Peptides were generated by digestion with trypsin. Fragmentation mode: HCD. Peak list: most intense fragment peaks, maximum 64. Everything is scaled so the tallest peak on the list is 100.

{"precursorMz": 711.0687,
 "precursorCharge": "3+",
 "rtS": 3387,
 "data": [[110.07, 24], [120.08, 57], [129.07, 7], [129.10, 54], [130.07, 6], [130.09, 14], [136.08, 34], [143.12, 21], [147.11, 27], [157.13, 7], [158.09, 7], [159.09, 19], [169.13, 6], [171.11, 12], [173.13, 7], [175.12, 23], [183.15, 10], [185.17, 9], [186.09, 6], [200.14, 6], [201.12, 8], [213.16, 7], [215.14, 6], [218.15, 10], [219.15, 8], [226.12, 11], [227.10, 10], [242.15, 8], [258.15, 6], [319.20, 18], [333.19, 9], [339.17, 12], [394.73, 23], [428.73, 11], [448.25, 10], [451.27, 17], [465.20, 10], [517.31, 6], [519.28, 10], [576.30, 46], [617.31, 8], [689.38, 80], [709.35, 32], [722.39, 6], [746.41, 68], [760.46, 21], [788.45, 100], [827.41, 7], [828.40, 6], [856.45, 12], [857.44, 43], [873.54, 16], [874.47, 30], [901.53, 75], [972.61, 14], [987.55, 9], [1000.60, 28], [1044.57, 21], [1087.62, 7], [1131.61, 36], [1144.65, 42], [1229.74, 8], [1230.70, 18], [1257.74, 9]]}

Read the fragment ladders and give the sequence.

The precursor m/z of 711.0687 at charge 3+ translates to a neutral mass of 2130.184 Da.

y series, read from the C-terminus, starting from water plus a proton (19.018):
y1 147.11: +128.09 = K
y2 218.15: +71.04 = A
y3 319.20: +101.05 = T
y4 448.25: +129.05 = E
y5 519.28: +71.03 = A
y6 576.30: +57.02 = G
y8 746.41: +170.11 = perhaps A + V, or G + L/I (order unknown)
y9 874.47: +128.06 = Q
y10 987.55: +113.08 = L/I
y11 1044.57: +57.02 = G
y12 1131.61: +87.04 = S
What is left from the last y ion to MH+: 999.58 = a gap, not read here

b series, N-terminal end first, starting from the mass of a proton (1.007):
b ion 689.38: +688.37 = a gap, not read here
b ion 788.45: +99.07 = V
b ion 901.53: +113.08 = L/I
b ion 1000.60: +99.07 = V
b ion 1144.65: +144.05 = perhaps G + S (order unknown)
b ion 1257.74: +113.09 = L/I

These singly charged ions give only part of the sequence: <688.37>VLVSGLQ<170.11>GAETAK. I and L are not distinguished.

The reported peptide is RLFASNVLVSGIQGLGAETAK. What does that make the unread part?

688.37: RLFASN, 688.366 by calculation
170.11: GL, 170.106 by calculation
Its calculated mass is 2130.180 Da, and the precursor gives 2130.184.

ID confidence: confident
Peak identities:
ion	m/z
y1	147.11
y2	218.15
y3	319.20
y4	448.25
y5	519.28
y6	576.30
y8	746.41
y9	874.47
y10	987.55
y11	1044.57
y12	1131.61
b6	689.38
b7	788.45
b7^2+	394.73
b8	901.53
b8^2+	451.27
b9	1000.60
b11	1144.65
b12	1257.74
y1-18	129.10
y1-17	130.09
y2-18	200.14
y2-17	201.12
y9-18	856.45
y9-17	857.44
y9-18^2+	428.73
a8	873.54
a12	1229.74
int. GA	129.07
int. GI-28	143.12
int. QG-28	158.09
int. GI	171.11
int. VL-28	185.17
int. QG	186.09
int. VL	213.16
int. IQ	242.15
int. SGI	258.15
immonium F	120.08